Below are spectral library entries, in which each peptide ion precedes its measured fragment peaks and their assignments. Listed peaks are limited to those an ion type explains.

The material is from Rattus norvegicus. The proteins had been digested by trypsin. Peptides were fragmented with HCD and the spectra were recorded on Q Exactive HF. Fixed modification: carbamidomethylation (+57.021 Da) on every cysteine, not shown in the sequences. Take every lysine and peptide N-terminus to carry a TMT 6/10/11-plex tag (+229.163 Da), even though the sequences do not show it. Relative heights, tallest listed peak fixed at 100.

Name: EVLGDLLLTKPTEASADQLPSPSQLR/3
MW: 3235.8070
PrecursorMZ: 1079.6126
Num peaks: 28
175.119 33 y1
230.170 64 cleaved tag
359.212 40 b1
458.282 30 b2
571.366 27 b3
743.416 63 b5
761.981 23 b10-H2O(2+)
770.991 100 b10(2+)
784.429 66 y7
856.499 17 b6
934.561 31 b13(2+)
969.588 26 b7
970.076 13 b14(2+)
970.588 30 b7 M+1
1025.576 56 y9
1027.562 29 y17(2+)
1069.561 74 y18-NH3(2+)
1073.602 28 prec-H2O(3+)
1082.664 16 b8
1106.633 52 b17(2+)
1134.625 13 y19(2+)
1170.659 27 b18(2+)
1227.203 36 b19(2+)
1247.711 21 y21(2+)
1248.210 36 y21(2+) M+1
1369.700 13 y13
1390.266 13 y24(2+)
1696.849 58 y16
Conf.: firm

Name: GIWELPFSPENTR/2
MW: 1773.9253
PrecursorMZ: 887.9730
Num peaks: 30
102.056 6 immonium E
112.087 5 immonium R-NH3
120.081 36 immonium F
159.092 5 immonium W
175.119 24 y1
230.171 100 cleaved tag
276.166 4 y2
287.193 27 b1
341.146 5 int(PEN)
372.281 32 a2
373.185 6 y3-NH3
390.209 17 y3
400.276 57 b2
558.359 9 a3
586.358 25 b3
599.279 11 y5-NH3
616.306 21 y5
687.401 13 a4
703.336 8 y6
715.400 78 b4
828.490 99 b5
930.425 7 y8-NH3
947.452 82 y8
1060.545 32 y9
1072.606 10 b7
1159.629 15 b8
1160.641 17 b8 M+1
1189.572 15 y10
1375.680 29 y11
1488.753 8 y12
Conf.: firm